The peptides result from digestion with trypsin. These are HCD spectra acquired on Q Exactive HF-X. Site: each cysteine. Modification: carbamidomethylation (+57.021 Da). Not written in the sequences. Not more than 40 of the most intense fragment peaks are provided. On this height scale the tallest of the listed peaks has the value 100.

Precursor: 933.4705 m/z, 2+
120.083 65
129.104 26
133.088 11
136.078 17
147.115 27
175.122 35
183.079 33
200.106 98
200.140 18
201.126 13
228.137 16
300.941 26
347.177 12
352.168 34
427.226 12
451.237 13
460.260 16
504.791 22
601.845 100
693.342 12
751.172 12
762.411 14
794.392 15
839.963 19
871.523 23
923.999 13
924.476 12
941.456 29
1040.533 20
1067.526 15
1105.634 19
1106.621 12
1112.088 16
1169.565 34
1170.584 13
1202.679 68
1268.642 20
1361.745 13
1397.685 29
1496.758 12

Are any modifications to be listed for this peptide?
Nope.

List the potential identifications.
{"GNPTVEVEVFTEAGGFGR": "secure, 99%"}

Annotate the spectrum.
- y1, 175.122
- y7, 693.342
- y8, 794.392
- y9, 941.456
- y10, 1040.533
- y11, 1169.565
- y12, 1268.642
- y13, 1397.685
- y14, 1496.758
- b4-H2O, 352.168
- b5-H2O, 451.237
- p-H2O 2+, 924.476
- int(PTVE), 427.226
- imm F, 120.083

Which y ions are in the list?
y1, y7, y8, y9, y10, y11, y12, y13 and y14.

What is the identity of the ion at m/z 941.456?
m/z 941.456 is identified as y9, representing the last 9 residues (FTEAGGFGR), charge 1+.

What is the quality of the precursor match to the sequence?
By calculation the m/z is 933.4550, which means an error of +16.6 ppm.